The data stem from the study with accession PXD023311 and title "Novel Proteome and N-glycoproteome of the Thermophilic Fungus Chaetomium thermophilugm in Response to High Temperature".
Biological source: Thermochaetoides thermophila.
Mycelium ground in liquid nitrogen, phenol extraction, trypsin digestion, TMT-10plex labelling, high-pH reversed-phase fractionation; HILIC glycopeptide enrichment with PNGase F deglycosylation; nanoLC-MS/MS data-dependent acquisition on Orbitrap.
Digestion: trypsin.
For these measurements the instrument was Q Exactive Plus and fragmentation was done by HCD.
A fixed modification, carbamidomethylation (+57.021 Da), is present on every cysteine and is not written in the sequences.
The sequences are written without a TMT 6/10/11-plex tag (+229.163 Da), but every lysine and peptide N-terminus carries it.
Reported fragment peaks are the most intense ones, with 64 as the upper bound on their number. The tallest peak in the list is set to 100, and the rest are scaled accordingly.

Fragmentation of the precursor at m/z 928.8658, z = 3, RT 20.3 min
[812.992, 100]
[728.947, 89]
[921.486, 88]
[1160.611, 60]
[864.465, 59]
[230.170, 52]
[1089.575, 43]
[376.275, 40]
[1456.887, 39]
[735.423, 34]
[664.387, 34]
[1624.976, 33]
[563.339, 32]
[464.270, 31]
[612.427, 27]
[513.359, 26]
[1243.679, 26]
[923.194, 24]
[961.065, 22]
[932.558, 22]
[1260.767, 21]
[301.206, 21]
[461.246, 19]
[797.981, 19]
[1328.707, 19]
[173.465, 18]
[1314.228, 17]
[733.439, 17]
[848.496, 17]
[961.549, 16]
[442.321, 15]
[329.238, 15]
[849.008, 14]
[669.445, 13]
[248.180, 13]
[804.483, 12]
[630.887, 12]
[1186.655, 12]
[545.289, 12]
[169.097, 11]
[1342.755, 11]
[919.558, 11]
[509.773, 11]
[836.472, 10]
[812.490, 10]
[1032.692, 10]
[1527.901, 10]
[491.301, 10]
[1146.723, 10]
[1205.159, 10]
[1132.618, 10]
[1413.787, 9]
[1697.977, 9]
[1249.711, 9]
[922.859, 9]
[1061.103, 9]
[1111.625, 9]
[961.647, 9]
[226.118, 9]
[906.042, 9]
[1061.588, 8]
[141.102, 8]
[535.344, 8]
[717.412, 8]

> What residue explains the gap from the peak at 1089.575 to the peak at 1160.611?
The distance between the peaks is 71.036, which fits the residue mass of alanine (A), 71.037.

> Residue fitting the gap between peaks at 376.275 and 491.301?
For a gap of 115.026, the match is aspartate (D), with residue mass 115.027.

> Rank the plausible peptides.
AYVTAEGPAAPAPVNNALKDK
P(correct): 0.99
Next best: -

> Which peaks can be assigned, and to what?
- 376.275: y1
- 491.301: y2
- 961.647: y4
- 1146.723: y6
- 1260.767: y7
- 630.887: y7^2
- 1456.887: y9
- 728.947: y9^2
- 1624.976: y11
- 812.992: y11^2
- 932.558: y14^2
- 961.065: y15^2
- 1061.103: y17^2
- 1111.625: y18^2
- 301.206: b1
- 464.270: b2
- 563.339: b3
- 664.387: b4
- 735.423: b5
- 864.465: b6
- 921.486: b7
- 1089.575: b9
- 1160.611: b10
- 1328.707: b12
- 1205.159: b20^2
- 804.483: y11-NH3^2
- 717.412: b5-H2O
- 535.344: a3
- 836.472: a6
- 1061.588: a9
- 1132.618: a10
- 922.859: parent-H2O^3
- 923.194: parent-NH3^3
- 141.102: int(PA-CO)
- 169.097: int(PA)
- 226.118: int(GPA)
- 230.170: cleaved tag

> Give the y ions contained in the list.
y1, y2, y4, y6, y7, y9, y11, y14, y15, y17 and y18.

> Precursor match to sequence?
The expected m/z is 928.8669, making the error -1.2 ppm.

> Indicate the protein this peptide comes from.
Putative short-chain protein (CTHT_0010790, G0S0P8, Chaetomium thermophilum), residues 262 to 282.

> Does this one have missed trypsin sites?
1 in total, after K19.